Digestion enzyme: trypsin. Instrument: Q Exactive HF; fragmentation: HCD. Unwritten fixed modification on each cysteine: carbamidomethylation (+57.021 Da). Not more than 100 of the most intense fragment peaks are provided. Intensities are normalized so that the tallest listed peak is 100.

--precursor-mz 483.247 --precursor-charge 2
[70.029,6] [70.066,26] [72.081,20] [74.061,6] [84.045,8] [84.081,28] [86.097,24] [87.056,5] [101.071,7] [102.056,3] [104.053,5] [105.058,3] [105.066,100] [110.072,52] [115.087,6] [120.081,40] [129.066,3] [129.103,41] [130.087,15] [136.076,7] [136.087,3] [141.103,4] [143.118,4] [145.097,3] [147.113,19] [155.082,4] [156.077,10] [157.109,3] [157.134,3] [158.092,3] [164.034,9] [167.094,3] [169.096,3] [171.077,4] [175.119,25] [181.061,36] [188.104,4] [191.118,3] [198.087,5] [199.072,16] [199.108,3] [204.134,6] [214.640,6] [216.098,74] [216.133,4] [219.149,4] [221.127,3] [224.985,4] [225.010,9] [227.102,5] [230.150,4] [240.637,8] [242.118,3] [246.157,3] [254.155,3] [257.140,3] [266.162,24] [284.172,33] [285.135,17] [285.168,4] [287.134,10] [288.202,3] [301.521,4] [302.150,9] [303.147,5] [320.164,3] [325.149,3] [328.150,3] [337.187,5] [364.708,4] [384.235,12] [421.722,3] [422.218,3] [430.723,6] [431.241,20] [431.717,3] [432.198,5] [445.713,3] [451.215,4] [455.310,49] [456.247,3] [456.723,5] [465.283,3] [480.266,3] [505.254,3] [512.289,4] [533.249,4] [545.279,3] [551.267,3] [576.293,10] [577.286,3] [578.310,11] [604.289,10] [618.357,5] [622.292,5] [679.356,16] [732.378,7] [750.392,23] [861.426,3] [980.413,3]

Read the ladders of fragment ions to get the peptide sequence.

The 2+ precursor at m/z 483.247 corresponds to a neutral mass of 964.479 Da.

We read the y series from the C-terminus, starting from water plus a proton (19.018):
y1 147.113: +128.095 = K
y2 284.172: +137.059 = H
y3 431.241: +147.069 = F
y4 578.310: +147.069 = F
y5 679.356: +101.046 = T
y6 750.392: +71.036 = A
Last y ion to MH+: 215.09 = a gap that fits N + T, or Q + S (order open)

For the b series, read from the N-terminus and start from a proton (1.007):
b2 216.098: +215.091 = a gap that fits N + T, or Q + S (order open)
b3 287.134: +71.036 = A

These singly charged ions give only part of the sequence: [215.091]ATFFHK.

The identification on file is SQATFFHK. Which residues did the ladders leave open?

215.091: SQ, 215.091 by calculation
Total: 964.477 Da calculated, 964.479 Da from the precursor.

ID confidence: 99%
Peak annotations: 147.113 y1, 284.172 y2, 431.241 y3, 578.310 y4, 679.356 y5, 750.392 y6, 216.098 b2, 287.134 b3, 129.103 y1-18, 130.087 y1-17, 266.162 y2-18, 732.378 y6-18, 861.426 y7-17, 430.723 y7-18^2, 198.087 b2-18, 199.072 b2-17, 188.104 a2, 533.249 internal-TFFH, 74.061 imm(T), 84.045 imm(Q-17), 84.081 imm(K-17), 101.071 imm(Q), 110.072 imm(H), 120.081 imm(F)